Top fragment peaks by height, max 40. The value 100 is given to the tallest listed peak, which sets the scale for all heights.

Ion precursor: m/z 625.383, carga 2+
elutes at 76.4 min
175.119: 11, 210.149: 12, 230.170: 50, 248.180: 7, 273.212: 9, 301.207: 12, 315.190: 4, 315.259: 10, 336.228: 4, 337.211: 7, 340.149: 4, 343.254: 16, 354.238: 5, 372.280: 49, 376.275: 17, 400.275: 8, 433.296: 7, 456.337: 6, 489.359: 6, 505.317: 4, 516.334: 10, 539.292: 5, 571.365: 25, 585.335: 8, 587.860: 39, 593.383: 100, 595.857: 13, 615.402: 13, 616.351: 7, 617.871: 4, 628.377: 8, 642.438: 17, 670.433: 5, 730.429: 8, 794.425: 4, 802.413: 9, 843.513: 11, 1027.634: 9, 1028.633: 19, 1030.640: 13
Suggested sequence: [TMT6plex]-LLDVM[Oxidation]GK[TMT6plex]
How sure: 0.50
Alternative assignments: [TMT6plex]-LIDVM[Oxidation]GK[TMT6plex], 0.50
Mass alone cannot separate the I and L versions.
What each peak is for the leading candidate: cleaved tag (230.170) | a1 (315.259) | b1 (343.254) | y1 (376.275) | y2 (433.296) | b2 (456.337) | y3-CH4SO (516.334) | b3 (571.365) | p-CH4SO^2 (593.383) | y4-CH4SO (615.402) | a4 (642.438) | b4 (670.433) | y5-CH4SO (730.429) | y5 (794.425) | y6-CH4SO (843.513)

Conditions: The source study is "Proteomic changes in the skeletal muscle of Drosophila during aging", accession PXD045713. Taxon: Drosophila melanogaster. Sample details: run type: fraction series; strain: w1118; material: thorax (skeletal muscle), male; mixed conditions: age 1 week and 8 weeks; fraction: 10. Enzymatic digestion was performed using trypsin. Spectra from Orbitrap Fusion, fragmentation method HCD.